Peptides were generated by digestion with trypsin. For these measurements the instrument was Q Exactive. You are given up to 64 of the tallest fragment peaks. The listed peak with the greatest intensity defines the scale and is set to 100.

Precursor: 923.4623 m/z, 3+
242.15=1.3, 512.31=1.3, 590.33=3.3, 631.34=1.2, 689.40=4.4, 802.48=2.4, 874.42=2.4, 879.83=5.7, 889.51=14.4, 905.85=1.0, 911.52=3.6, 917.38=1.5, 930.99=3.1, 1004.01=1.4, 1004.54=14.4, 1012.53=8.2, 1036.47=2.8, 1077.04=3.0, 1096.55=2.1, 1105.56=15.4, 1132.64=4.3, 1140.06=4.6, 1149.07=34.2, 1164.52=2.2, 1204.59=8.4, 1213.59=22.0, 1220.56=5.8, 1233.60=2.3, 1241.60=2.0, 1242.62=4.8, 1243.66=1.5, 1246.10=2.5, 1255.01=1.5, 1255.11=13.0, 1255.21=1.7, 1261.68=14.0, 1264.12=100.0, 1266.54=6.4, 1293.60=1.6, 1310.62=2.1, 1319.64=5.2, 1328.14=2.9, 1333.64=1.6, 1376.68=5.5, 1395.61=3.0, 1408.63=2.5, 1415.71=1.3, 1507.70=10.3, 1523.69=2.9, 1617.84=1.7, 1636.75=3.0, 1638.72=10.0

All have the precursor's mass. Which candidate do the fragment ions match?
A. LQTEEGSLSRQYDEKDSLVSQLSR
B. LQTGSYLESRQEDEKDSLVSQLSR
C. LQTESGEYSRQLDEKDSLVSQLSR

C, sequence LQTESGEYSRQLDEKDSLVSQLSR. Matched b and y ion counts: 17 for A, 15 for B and 20 for C.

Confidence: confident, 99%
Assignments: 242.15: b2; 590.33: y5; 631.34: y11^2; 689.40: y6; 802.48: y7; 874.42: b15-17^2; 889.51: y8; 930.99: y16^2; 1004.01: y17-17^2; 1004.54: y9; 1012.53: y17^2; 1077.04: y18^2; 1096.55: y19-18^2; 1105.56: y19^2; 1132.64: y10; 1140.06: y20-18^2; 1149.07: y20^2; 1204.59: y21-18^2; 1213.59: y21^2; 1243.66: y11-18; 1255.11: y22-18^2; 1261.68: y11; 1264.12: y22^2; 1319.64: y23-17^2; 1328.14: y23^2; 1507.70: b13; 1617.84: y14; 1636.75: b14